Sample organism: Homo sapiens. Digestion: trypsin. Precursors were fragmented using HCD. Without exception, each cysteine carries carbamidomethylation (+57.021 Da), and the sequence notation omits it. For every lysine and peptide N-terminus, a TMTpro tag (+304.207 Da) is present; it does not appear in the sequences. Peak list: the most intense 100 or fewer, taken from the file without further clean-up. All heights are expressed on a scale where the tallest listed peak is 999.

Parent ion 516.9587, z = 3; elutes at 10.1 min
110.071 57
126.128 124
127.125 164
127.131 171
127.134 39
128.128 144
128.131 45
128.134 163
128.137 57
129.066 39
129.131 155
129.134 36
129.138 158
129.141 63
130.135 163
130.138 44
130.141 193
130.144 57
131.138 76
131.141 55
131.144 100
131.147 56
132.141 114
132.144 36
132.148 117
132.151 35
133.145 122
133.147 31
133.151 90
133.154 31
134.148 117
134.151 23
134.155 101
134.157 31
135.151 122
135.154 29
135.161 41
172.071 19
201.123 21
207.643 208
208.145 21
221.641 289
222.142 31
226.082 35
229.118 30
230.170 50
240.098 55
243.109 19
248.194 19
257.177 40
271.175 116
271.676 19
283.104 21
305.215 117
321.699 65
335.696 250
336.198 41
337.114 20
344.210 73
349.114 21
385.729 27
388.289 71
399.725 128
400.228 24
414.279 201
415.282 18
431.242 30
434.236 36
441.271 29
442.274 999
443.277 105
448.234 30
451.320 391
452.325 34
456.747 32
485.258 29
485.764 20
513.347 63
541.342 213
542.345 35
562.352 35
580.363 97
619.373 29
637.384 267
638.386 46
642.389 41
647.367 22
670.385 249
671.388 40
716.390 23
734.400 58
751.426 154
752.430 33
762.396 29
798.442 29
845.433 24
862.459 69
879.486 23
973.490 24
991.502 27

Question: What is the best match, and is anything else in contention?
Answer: HVEQNGEK
P(correct): 0.99

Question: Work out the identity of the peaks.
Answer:
442.274,b1
451.320,y1
221.641,b1^2
637.384,y3
335.696,b3^2
670.385,b3
541.342,b2
414.279,a1
130.141,reporter ion
127.131,reporter ion
127.125,reporter ion
130.135,reporter ion
128.134,reporter ion
129.138,reporter ion
129.131,reporter ion
751.426,y4
128.128,reporter ion
399.725,b4^2
126.128,reporter ion
133.145,reporter ion
135.151,reporter ion
134.148,reporter ion
132.148,reporter ion
305.215,cleaved tag
271.175,b2^2
132.141,reporter ion
443.277,b1 iso1
134.155,reporter ion
131.144,reporter ion
580.363,y2
133.151,reporter ion
131.138,reporter ion
862.459,y5-17
129.141,reporter ion
513.347,a2
734.400,y4-17
110.071,Imm-H
130.144,reporter ion
128.137,reporter ion
131.147,reporter ion
131.141,reporter ion
638.386,y3 iso1
128.131,reporter ion
130.138,reporter ion
336.198,b3^2 iso1
135.161,reporter ion
642.389,a3
671.388,b3 iso1
127.134,reporter ion
132.144,reporter ion
129.134,reporter ion
132.151,reporter ion
562.352,y2-18
542.345,b2 iso1
452.325,y1 iso1
752.430,y4 iso1
456.747,b5^2
133.154,reporter ion
134.157,reporter ion
133.147,reporter ion
222.142,b1^2 iso1
431.242,y5-18^2
448.234,b5-17^2
229.118,internal VE
798.442,b4
135.154,reporter ion
485.258,b6^2
619.373,y3-18
991.502,y6-17
400.228,b4^2 iso1
134.151,reporter ion
879.486,y5
201.123,internal VE-28
485.764,b6^2 iso1
172.071,internal NG
243.109,internal QN
271.676,b2^2 iso1
415.282,a1 iso1

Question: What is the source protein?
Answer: Sorting nexin-27 (SNX27, Q96L92), residues 172 to 179.